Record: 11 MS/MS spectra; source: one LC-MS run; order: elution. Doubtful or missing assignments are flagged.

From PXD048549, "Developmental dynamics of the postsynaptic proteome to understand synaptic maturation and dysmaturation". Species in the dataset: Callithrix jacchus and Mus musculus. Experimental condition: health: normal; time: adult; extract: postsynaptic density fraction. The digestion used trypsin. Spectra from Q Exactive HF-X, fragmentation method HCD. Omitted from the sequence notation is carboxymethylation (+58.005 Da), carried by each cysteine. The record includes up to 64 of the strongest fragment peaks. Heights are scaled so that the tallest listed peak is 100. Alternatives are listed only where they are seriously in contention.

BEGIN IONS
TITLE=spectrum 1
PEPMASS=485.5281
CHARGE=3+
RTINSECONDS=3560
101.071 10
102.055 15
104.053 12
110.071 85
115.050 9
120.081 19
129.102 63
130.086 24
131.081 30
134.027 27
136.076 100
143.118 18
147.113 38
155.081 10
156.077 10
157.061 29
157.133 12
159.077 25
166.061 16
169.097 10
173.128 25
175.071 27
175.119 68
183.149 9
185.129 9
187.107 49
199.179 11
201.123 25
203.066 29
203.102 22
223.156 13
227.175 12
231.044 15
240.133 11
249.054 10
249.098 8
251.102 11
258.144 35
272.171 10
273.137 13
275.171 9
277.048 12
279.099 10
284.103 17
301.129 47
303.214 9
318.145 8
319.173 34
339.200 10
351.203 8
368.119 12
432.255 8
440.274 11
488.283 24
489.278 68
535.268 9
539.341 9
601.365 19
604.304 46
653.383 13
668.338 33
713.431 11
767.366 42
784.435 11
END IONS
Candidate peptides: {"CDTCMMNVHKR picked at isotope +1": 0.90}
Annotated peaks:
  104.053 Imm-M
  110.071 Imm-H
  134.027 a1
  175.119 y1
  249.054 a2
  277.048 b2
  303.214 y2
  440.274 y3
  539.341 y4
  653.383 y5
  784.435 y6

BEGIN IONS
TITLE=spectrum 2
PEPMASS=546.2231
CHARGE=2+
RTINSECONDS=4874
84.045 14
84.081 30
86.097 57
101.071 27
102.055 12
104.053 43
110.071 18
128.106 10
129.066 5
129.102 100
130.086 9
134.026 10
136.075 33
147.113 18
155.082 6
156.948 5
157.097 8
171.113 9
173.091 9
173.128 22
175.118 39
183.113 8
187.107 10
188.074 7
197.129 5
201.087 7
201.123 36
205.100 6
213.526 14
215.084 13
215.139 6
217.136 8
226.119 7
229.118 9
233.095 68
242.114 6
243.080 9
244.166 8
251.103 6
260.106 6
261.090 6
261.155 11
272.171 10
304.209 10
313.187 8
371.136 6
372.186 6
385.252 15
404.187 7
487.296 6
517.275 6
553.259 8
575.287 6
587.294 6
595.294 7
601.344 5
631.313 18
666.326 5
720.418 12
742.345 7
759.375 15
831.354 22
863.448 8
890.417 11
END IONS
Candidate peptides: {"CVDYYENK": 0.65}
Annotated peaks:
  84.045 Imm-E-H2O
  84.081 Imm-K-NH3
  102.055 Imm-E
  129.102 y1-H2O
  130.086 y1-NH3
  134.026 a1
  136.075 Imm-Y
  147.113 y1
  233.095 a2
  243.080 b2-H2O
  261.090 b2
  261.155 y2
  372.186 y3-H2O
  553.259 y4
  831.354 y6

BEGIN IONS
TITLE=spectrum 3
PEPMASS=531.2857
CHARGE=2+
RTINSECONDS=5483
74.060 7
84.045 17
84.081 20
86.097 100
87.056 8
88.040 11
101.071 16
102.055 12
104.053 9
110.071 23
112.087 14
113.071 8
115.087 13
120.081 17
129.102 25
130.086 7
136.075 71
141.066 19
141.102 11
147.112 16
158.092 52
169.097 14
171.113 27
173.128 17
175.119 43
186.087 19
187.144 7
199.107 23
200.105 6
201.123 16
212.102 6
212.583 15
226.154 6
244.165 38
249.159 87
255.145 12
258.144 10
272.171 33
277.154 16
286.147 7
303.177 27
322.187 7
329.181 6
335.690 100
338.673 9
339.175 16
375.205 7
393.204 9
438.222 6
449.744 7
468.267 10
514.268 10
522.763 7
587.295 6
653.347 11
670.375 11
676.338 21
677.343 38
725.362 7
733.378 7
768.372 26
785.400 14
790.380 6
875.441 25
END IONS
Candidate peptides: unidentified

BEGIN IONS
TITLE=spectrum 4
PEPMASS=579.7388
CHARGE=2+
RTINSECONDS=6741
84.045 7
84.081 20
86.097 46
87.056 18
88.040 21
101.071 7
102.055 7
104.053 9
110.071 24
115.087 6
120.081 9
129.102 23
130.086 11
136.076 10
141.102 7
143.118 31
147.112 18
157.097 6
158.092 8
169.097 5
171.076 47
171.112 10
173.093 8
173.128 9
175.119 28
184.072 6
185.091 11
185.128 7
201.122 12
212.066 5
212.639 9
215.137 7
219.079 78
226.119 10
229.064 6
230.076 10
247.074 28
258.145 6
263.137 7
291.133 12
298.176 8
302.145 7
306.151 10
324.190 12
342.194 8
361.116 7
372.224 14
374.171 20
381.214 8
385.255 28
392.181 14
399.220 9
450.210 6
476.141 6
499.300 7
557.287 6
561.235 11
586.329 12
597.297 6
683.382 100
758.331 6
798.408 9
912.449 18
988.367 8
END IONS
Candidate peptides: {"GIDDCYTSAR": 0.40}
Annotated peaks:
  86.097 Imm-L/I
  88.040 Imm-D
  136.076 Imm-Y
  143.118 a2
  158.092 y1-NH3
  171.112 b2
  175.119 y1
  258.145 a3
  597.297 y5
  988.367 y8

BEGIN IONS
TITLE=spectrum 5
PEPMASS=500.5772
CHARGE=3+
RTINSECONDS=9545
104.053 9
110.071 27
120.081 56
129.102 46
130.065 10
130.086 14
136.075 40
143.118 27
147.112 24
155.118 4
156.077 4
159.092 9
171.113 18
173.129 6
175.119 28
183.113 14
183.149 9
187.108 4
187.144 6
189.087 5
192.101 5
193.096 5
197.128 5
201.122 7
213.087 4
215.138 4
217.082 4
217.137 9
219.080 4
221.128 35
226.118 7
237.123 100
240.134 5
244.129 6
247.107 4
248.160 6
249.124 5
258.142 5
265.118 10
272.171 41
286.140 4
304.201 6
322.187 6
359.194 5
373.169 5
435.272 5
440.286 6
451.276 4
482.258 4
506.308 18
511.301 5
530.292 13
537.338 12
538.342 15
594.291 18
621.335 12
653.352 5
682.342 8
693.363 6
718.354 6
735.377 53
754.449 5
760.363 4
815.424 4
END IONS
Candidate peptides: {"TFDKEWVAM[+15.9949]QTK": 0.75}
Annotated peaks:
  104.053 Imm-M
  120.081 Imm-F
  129.102 y1-H2O
  130.086 y1-NH3
  147.112 y1
  159.092 Imm-W
  221.128 a2
  248.160 y2
  249.124 b2
  359.194 y3-NH3
  373.169 int. DKE
  530.292 y5-CH4SO
  594.291 y5
  693.363 y6

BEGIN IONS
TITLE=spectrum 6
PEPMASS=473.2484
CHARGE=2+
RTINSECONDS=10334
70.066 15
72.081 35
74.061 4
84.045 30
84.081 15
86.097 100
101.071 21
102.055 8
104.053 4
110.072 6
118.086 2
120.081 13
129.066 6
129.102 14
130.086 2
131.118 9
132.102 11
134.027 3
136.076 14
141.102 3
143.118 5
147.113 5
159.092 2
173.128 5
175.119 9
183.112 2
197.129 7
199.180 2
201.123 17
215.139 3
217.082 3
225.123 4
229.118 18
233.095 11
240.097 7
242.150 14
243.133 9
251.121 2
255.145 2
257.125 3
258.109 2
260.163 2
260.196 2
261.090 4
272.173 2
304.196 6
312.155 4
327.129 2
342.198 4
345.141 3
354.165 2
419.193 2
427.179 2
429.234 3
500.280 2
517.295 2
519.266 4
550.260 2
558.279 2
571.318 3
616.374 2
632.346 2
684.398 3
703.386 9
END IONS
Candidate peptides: {"CVLAEVPR picked at isotope +1": 0.60}
Annotated peaks:
  70.066 Imm-P
  72.081 Imm-V
  84.045 Imm-E-H2O
  86.097 Imm-L/I
  102.055 Imm-E
  134.027 a1
  175.119 y1
  233.095 a2
  255.145 y2-NH3
  261.090 b2
  272.173 y2
  500.280 y4
  571.318 y5
  684.398 y6

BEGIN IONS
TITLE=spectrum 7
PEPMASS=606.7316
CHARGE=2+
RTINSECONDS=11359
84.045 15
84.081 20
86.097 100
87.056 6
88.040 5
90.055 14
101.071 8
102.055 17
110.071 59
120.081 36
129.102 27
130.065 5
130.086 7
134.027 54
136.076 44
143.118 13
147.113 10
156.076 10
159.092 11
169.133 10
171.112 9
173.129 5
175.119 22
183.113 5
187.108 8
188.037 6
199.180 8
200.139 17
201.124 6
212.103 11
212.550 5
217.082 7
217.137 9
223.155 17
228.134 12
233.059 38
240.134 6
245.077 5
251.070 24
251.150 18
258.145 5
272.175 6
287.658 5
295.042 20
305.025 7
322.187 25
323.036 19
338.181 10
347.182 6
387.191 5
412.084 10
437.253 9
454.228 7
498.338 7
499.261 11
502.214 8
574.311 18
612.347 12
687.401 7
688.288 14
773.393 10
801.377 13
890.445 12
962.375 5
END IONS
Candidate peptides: {"KEEDWICCA": 0.95}
Peptide ends: one end was not made by the enzyme
Annotated peaks:
  84.045 Imm-E-H2O
  84.081 Imm-K-NH3
  86.097 Imm-L/I
  88.040 Imm-D
  90.055 y1
  102.055 Imm-E
  159.092 Imm-W
  233.059 y2-H2O
  240.134 b2-H2O
  251.070 y2
  258.145 b2
  387.191 b3
  412.084 y3
  502.214 b4
  688.288 b5
  801.377 b6

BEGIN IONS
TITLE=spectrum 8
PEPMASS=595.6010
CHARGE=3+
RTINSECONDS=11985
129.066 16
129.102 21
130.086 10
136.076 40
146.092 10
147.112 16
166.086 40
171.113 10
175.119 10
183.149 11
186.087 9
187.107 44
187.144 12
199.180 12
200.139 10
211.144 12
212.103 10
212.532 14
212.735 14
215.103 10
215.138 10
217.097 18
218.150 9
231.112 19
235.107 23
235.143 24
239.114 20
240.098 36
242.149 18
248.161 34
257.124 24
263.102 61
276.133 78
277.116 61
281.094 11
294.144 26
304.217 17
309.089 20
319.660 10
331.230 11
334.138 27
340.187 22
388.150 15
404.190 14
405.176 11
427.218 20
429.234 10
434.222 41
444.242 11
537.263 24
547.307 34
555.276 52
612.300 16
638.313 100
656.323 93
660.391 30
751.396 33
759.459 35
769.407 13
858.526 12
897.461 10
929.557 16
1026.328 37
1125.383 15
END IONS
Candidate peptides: {"N[+0.9840]GCRPYCDVLIGETK": 0.85}
Annotated peaks:
  129.102 y1-H2O
  130.086 y1-NH3
  136.076 Imm-Y
  147.112 y1
  248.161 y2
  429.234 y8-NH3(2+)
  434.222 y4
  547.307 y5
  660.391 y6
  759.459 y7
  1026.328 b8

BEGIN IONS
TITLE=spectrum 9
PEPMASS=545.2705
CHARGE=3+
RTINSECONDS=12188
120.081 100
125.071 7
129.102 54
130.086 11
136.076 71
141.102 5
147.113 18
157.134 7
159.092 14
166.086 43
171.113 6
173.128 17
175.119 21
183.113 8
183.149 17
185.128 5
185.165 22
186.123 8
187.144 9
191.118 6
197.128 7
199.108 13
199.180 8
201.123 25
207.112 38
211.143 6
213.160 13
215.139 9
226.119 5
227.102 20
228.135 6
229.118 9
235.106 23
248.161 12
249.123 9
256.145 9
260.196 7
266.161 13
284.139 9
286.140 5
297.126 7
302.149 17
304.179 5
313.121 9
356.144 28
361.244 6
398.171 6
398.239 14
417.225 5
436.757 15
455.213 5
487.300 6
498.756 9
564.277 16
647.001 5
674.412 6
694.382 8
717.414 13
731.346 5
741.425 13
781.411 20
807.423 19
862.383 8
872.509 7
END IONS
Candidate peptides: {"SFYPEEVSSM[+15.9949]VLTK picked at isotope +1": 0.85}
Annotated peaks:
  120.081 Imm-F
  129.102 y1-H2O
  130.086 y1-NH3
  136.076 Imm-Y
  147.113 y1
  207.112 a2
  235.106 b2
  248.161 y2
  304.179 y5(2+)
  356.144 int. PEE
  361.244 y3
  398.171 b3
  455.213 int. PEEV
  694.382 y6
  717.414 y7-CH4SO
  781.411 y7

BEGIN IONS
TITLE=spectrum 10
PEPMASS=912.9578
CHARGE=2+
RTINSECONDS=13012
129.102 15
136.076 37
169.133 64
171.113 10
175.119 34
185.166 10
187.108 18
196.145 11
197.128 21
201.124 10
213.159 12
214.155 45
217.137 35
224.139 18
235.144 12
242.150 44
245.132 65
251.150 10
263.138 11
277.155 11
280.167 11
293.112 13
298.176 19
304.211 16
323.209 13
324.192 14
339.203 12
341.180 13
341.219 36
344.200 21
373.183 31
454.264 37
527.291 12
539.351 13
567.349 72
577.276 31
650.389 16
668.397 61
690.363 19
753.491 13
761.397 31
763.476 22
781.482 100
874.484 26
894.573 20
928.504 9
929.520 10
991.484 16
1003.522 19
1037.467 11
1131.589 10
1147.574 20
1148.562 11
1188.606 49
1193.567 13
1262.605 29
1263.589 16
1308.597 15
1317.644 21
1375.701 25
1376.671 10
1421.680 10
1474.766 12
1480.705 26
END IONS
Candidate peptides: {"LMVYEGQELALGCLAR picked at isotope +1": 0.99}
Protein: Immunoglobulin superfamily member 8 (IGSF8, A0A5F4WKF3)
Annotated peaks:
  136.076 Imm-Y
  175.119 y1
  217.137 a2
  242.150 int. ALG
  245.132 b2
  344.200 b3
  577.276 y5
  690.363 y6
  761.397 y7
  874.484 y8
  1003.522 y9
  1131.589 y10
  1188.606 y11
  1317.644 y12
  1480.705 y13

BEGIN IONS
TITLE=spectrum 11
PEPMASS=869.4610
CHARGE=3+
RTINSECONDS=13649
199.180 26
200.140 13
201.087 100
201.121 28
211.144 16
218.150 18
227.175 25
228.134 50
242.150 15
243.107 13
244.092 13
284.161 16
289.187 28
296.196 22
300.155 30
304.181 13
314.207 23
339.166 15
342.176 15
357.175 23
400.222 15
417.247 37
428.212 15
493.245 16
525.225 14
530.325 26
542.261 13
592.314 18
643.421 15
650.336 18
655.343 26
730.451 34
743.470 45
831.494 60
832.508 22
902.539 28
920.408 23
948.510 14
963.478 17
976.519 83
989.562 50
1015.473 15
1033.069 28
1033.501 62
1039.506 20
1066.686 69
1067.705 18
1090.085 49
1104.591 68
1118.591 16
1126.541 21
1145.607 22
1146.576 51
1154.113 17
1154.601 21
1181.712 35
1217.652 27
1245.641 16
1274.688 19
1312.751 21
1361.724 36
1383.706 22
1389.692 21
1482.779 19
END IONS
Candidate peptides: {"AEVQNLGGELIVSGLDSATSLIQAAK, carrying a sodium ion in place of a proton (+21.982 Da) at an undetermined site": 0.90}
Annotated peaks:
  199.180 int. LI-CO
  200.140 y2-H2O
  201.087 b2
  201.121 y2-NH3
  218.150 y2
  227.175 int. LI
  228.134 int. VQ
  242.150 int. IQ
  243.107 int. QN
  289.187 y3
  296.196 int. SLI-H2O
  300.155 b3
  314.207 int. SLI
  339.166 int. EVQ-H2O
  342.176 int. VQN
  357.175 int. EVQ
  400.222 y4-NH3
  417.247 y4
  428.212 b4
  525.225 b5-NH3
  530.325 y5
  542.261 b5
  643.421 y6
  655.343 b6
  730.451 y7
  831.494 y8
  902.539 y9
  920.408 b9
  976.519 y20(2+)
  989.562 y10
  1015.473 b10-H2O
  1033.069 y21(2+)
  1033.501 b10
  1090.085 y22(2+)
  1104.591 y11
  1145.607 y23-NH3(2+)
  1146.576 b11
  1154.113 y23(2+)
  1217.652 y12
  1245.641 b12
  1274.688 y13
  1361.724 y14
  1389.692 b14